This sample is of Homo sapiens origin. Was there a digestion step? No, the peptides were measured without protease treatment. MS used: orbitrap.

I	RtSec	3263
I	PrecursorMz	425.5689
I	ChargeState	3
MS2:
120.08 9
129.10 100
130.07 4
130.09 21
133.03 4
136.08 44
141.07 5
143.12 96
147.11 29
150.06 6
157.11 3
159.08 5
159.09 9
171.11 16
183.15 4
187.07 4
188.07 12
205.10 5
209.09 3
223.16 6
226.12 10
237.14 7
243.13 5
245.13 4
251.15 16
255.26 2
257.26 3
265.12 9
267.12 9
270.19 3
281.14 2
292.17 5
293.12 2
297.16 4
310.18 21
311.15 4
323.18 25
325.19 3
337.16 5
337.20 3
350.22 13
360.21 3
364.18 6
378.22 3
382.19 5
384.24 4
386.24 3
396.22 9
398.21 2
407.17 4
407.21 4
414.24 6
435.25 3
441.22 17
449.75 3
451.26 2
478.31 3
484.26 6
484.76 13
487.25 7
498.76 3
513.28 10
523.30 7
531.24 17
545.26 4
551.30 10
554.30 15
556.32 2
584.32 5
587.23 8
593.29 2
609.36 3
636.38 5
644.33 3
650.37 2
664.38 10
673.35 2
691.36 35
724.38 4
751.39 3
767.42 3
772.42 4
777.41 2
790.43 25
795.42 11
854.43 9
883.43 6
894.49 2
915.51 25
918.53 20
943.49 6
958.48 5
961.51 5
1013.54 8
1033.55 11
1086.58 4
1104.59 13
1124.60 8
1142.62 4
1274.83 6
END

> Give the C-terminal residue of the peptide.
Lysine, K.

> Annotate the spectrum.
147.11 -> y1, 310.18 -> y2, 441.22 -> y3, 554.30 -> y4, 691.36 -> y5, 790.43 -> y6, 918.53 -> y7, 1033.55 -> y8, 1104.59 -> y9, 171.11 -> b2, 129.10 -> y1-H2O, 130.09 -> y1-NH3, 292.17 -> y2-H2O, 451.26 -> y7-NH3++, 1086.58 -> y9-H2O, 143.12 -> a2, 350.22 -> int VHL, 382.19 -> int HLM, 414.24 -> int VADK, 478.31 -> int KVHL, 545.26 -> int HLMY, 136.08 -> imm Y

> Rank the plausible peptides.
AVADKVHLMYK
Assignment confidence: 99%

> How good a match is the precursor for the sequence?
Theoretical m/z 425.5690; mass error -0.3 ppm.

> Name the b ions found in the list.
b2.

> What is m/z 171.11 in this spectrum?
The annotation at m/z 171.11 is b2, which stands for the first 2 residues (AV), charge 1+.